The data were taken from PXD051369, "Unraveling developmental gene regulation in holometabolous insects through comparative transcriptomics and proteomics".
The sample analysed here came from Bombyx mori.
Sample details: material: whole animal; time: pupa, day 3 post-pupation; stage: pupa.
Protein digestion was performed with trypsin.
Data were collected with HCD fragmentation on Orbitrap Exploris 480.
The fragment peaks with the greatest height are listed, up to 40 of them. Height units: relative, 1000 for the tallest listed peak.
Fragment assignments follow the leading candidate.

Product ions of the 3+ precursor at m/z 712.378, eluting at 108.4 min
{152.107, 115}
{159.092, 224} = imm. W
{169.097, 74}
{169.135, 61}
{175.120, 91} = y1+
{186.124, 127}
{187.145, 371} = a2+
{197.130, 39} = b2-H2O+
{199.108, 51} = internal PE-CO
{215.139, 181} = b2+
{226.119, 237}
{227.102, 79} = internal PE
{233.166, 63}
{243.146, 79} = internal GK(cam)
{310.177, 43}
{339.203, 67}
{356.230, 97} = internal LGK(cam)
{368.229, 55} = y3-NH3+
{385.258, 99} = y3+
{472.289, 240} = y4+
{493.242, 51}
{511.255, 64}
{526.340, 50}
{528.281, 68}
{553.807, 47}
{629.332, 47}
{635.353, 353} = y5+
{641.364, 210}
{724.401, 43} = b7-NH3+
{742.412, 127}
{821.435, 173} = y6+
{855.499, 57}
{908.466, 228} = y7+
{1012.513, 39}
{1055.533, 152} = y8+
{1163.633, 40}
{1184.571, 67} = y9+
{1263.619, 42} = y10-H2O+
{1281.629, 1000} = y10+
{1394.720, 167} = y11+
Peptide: LTNGLGK(cam)IPEFSWYSPLR, 65% / anything else, 35%
Measured neutral mass: 2134.112 Da